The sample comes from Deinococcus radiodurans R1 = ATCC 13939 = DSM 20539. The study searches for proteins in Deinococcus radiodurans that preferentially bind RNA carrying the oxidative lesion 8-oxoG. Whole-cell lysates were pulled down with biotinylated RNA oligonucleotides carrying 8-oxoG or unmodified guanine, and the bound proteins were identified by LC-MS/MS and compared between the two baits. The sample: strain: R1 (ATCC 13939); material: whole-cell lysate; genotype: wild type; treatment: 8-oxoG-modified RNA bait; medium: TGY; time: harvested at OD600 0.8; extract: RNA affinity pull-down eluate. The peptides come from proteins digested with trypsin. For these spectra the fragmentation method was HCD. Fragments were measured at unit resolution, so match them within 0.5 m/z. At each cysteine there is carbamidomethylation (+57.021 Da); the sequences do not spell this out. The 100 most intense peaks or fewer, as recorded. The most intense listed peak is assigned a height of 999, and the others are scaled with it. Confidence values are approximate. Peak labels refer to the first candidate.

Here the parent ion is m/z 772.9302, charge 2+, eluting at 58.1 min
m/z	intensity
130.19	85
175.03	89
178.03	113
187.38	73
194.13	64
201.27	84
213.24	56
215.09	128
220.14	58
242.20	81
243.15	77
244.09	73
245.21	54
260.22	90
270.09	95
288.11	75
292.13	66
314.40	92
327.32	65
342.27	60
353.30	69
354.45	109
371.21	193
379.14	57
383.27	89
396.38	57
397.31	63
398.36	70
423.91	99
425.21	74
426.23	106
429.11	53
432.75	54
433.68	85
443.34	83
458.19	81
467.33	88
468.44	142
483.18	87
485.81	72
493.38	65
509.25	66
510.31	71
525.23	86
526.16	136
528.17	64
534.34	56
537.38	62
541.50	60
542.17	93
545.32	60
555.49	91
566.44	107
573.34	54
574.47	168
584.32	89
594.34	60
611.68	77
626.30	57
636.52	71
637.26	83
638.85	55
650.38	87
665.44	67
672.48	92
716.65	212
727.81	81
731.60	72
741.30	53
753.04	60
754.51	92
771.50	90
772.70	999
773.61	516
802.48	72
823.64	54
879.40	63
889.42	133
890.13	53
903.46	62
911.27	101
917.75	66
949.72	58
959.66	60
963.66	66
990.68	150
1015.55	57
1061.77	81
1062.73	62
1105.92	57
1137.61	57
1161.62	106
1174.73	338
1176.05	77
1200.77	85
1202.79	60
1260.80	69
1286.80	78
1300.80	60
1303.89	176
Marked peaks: y5 574.47; y7 802.48; y8 889.42; y9 990.68; y10 1061.77; y11 1174.73; y12 1303.89; y13++ 716.65; b2 242.20; b3 371.21; b5 555.49; y1-NH3 130.19; y2-NH3 201.27; y4-H2O 443.34; y6-NH3 672.48; y12-NH3 1286.80; b3-H2O 353.30; b4-NH3 467.33; b5-H2O 537.38; y10 M+1 1062.73
Shortlist: {"LKELATSLDIDQAK": "99%"}
Modifications: none
Precursor mass error: +0.1 ppm
Backbone bonds with an ion: 8 of 13
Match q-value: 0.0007
Organism: Deinococcus radiodurans
Observed mass: 1543.846 Da